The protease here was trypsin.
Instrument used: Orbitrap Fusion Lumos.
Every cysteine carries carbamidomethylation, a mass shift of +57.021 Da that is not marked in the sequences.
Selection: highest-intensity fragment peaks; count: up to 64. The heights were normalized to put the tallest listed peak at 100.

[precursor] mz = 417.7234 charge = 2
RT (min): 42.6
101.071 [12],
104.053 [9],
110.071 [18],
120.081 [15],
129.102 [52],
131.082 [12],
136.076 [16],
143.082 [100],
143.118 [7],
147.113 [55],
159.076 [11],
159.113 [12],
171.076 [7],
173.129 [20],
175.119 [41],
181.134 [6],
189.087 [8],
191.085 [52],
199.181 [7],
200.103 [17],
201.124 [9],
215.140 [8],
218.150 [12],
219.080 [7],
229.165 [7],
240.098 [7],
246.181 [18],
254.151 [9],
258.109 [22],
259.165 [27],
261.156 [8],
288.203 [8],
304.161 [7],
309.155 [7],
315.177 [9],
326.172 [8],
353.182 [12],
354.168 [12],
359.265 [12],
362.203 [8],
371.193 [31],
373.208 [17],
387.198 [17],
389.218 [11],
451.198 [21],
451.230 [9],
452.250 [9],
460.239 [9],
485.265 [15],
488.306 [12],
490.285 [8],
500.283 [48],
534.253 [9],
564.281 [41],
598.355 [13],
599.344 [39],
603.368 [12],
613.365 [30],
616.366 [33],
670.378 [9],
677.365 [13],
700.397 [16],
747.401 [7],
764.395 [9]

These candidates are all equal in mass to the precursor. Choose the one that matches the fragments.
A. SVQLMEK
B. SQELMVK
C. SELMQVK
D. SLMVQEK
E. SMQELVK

E
Matching the b and y ions to the spectrum gives 2 for A, 3 for B, 3 for C, 3 for D and 7 for E.

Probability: 0.99
Peak identities: y1 (147.113) | y2 (246.181) | y3 (359.265) | y4 (488.306) | y5 (616.366) | y6 (747.401) | b2 (219.080) | y1-H2O (129.102) | y5-H2O (598.355) | y5-NH3 (599.344) | a2 (191.085) | QEL-H2O internal (353.182) | QEL internal (371.193) | immonium Q (101.071) | immonium M (104.053)
Likely interfering peptide: KYPPPPISPEK/3 at m/z 418.24, with y3 (373.208) | b3 (389.218) | y4 (460.239) | y6 (670.378)